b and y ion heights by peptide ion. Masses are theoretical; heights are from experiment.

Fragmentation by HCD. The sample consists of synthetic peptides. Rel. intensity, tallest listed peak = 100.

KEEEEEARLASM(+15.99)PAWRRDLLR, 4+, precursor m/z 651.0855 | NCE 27
175.119 28 <y1>; 258.145 5 <b2>; 401.287 8 <y3>; 610.009 58 <y15^3+>; 653.023 10 <y16^3+>; 696.037 12 <y17^3+>
734.352 9 <b18^3+>; 739.052 16 <y18^3+>; 774.315 12 <b6>; 782.066 70 <y19^3+>; 825.080 100 <y20^3+>

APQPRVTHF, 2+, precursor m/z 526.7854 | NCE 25
166.086 12 <y1>; 169.097 8 <b2>; 297.156 9 <b3>; 303.145 21 <y2>; 404.193 7 <y3>; 442.741 22 <y7^2+>
444.246 100 <b8^2+>; 491.267 79 <y8^2+>; 750.426 27 <b7>; 756.415 79 <y6>; 884.474 21 <y7>; 887.485 14 <b8>

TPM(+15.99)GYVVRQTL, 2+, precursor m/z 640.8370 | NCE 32
132.102 10 <y1>; 199.108 13 <b2>; 517.309 24 <y4>; 524.766 8 <b9^2+>; 575.290 14 <b10^2+>; 590.313 100 <y10^2+>
616.378 25 <y5>; 715.446 55 <y6>; 878.509 19 <y7>; 935.531 86 <y8>; 1082.566 39 <y9>

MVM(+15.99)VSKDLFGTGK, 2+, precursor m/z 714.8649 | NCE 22
147.113 15 <y1>; 204.134 21 <y2>; 231.116 17 <b2>; 305.182 9 <y3>; 362.203 14 <y4>; 378.152 56 <b3>
477.220 21 <b4>; 509.272 18 <y5>; 599.810 100 <y11^2+>; 622.356 23 <y6>; 649.345 26 <y12^2+>; 692.347 20 <b6>
737.383 22 <y7>; 807.374 20 <b7>; 865.478 11 <y8>; 920.458 7 <b8>; 952.510 49 <y9>; 1051.578 36 <y10>
1067.526 13 <b9>; 1198.614 21 <y11>; 1225.596 9 <b11>

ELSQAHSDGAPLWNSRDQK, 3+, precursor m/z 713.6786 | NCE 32
147.113 12 <y1>; 243.134 8 <b2>; 275.171 27 <y2>; 572.299 51 <y9^2+>; 666.321 8 <b6>; 737.358 27 <y13^2+>
747.374 55 <y6>; 805.887 30 <y14^2+>; 868.380 8 <b8>; 925.401 9 <b9>; 932.932 22 <b17^2+>; 933.454 100 <y7>
948.951 10 <y17^2+>; 996.438 63 <b10>; 1046.538 22 <y8>; 1143.591 36 <y9>; 1206.575 22 <b12>; 1271.649 10 <y11>

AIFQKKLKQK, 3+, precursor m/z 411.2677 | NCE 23
147.113 2 <y1>; 185.128 9 <b2>; 275.171 1 <y2>; 386.774 1 <y6^2+>; 403.266 1 <y3>; 450.803 3 <y7^2+>
479.316 1 <b8^2+>; 524.337 100 <y8^2+>; 543.345 1 <b9^2+>; 580.879 10 <y9^2+>; 644.445 2 <y5>; 772.540 3 <y6>

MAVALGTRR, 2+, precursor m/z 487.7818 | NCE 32
175.119 100 <y1>; 203.085 70 <b2>; 301.690 4 <y5^2+>; 302.153 32 <b3>; 337.209 16 <y6^2+>; 373.190 19 <b4>
386.743 41 <y7^2+>; 422.262 28 <y8^2+>; 489.289 21 <y4>; 602.373 14 <y5>; 673.410 31 <y6>; 772.479 12 <y7>
800.445 13 <b8>

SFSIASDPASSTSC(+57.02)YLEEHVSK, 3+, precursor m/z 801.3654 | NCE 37
147.113 43 <y1>; 234.145 29 <y2>; 235.108 100 <b2>; 322.140 53 <b3>; 333.213 16 <y3>; 470.272 35 <y4>
599.315 37 <y5>; 728.357 35 <y6>; 763.843 28 <y13^2+>; 841.441 38 <y7>; 847.888 43 <y15^2+>; 905.402 7 <y16^2+>
1004.505 33 <y8>; 1164.535 44 <y9>; 1251.567 35 <y10>; 1352.615 11 <y11>; 1439.647 11 <y12>; 1526.679 12 <y13>

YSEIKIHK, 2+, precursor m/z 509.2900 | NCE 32
147.113 66 <y1>; 251.103 50 <b2>; 284.172 51 <y2>; 319.721 7 <y5^2+>; 380.145 30 <b3>; 384.242 15 <y6^2+>
397.256 27 <y3>; 427.758 100 <y7^2+>; 436.237 10 <b7^2+>; 493.229 16 <b4>; 525.351 38 <y4>; 638.435 46 <y5>
734.408 21 <b6>; 767.477 59 <y6>; 854.509 69 <y7>; 871.467 32 <b7>

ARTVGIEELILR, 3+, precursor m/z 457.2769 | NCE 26
175.119 19 <y1>; 201.147 4 <y3^2+>; 228.146 2 <b2>; 257.689 10 <y4^2+>; 288.203 74 <y2>; 299.687 4 <b6^2+>
322.211 1 <y5^2+>; 329.193 1 <b3>; 364.208 8 <b7^2+>; 386.732 3 <y6^2+>; 401.287 98 <y3>; 428.262 10 <b4>
428.730 13 <b8^2+>; 485.283 91 <b5>; 514.371 75 <y4>; 598.356 100 <b11^2+>; 598.367 100 <b6>; 643.414 88 <y5>
727.410 44 <b7>; 772.456 37 <y6>; 856.452 54 <b8>; 942.562 1 <y8>; 969.536 10 <b9>; 1082.620 1 <b10>

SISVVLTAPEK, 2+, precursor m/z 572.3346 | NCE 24
147.113 2 <y1>; 201.123 42 <b2>; 276.155 1 <y2>; 288.155 13 <b3>; 373.208 18 <y3>; 379.226 4 <y7^2+>
387.224 9 <b4>; 428.761 1 <y8^2+>; 444.245 16 <y4>; 472.277 3 <y9^2+>; 486.292 8 <b5>; 528.819 1 <y10^2+>
545.293 23 <y5>; 599.376 2 <b6>; 658.377 41 <y6>; 700.424 1 <b7>; 757.445 56 <y7>; 771.461 1 <b8>
856.514 15 <y8>; 943.546 100 <y9>